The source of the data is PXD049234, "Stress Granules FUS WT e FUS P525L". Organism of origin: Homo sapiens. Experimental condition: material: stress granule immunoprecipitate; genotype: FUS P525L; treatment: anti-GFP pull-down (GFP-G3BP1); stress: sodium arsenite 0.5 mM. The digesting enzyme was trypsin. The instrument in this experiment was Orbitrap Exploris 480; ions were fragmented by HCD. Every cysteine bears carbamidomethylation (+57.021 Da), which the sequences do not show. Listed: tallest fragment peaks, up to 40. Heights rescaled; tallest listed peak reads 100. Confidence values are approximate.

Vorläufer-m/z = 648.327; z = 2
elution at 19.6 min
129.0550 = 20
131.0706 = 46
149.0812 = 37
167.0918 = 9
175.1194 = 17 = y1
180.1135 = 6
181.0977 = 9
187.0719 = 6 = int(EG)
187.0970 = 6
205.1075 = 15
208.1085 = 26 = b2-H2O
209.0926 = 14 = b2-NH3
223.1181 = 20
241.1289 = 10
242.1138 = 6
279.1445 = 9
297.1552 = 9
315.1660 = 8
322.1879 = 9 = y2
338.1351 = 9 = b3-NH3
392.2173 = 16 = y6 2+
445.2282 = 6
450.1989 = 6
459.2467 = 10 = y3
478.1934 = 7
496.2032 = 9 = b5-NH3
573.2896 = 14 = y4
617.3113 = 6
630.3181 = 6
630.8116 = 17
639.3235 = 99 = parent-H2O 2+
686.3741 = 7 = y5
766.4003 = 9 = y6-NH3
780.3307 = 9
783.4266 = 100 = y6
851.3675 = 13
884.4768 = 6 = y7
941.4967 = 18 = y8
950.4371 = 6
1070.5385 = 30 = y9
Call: QPEGTPLNHFR, probability 0.99
Modified residues: none | Calculated mass: 1294.6418 Da | Share of listed intensity explained: 58% | Organism: Homo sapiens | Measured neutral mass: 1294.639 Da | Order taken from the database: Q1-P2